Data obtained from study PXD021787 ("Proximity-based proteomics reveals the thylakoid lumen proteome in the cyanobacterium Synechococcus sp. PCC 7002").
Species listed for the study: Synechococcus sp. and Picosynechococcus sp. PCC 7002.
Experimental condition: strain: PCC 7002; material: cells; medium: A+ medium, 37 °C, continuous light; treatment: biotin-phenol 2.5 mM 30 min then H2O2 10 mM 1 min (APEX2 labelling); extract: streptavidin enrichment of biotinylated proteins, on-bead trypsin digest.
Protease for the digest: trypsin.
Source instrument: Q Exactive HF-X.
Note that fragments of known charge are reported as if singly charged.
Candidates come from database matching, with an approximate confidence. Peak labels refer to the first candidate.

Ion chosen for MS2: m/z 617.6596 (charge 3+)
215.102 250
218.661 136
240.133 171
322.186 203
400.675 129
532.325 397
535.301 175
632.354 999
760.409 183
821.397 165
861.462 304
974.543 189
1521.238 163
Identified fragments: y2+ +FR (322.186), y4+ +PI (532.325), y6+ +NN (760.409), y7+ +T (861.462), y8+ +I (974.543), b2+ +VD (215.102)
Top candidate: VDEYEKLITNNPIFR
Match probability: 0.90
Mods: none
Chemical formula: C84H131N21O26
Monoisotopic mass: 1849.9574 Da
Precursor mass error: -0.2 ppm
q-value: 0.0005
From protein: NAD(P)H-quinone oxidoreductase subunit H (ndhH, Q8KX37)
Protein positions: 187-201
Observed mass: 1849.957 Da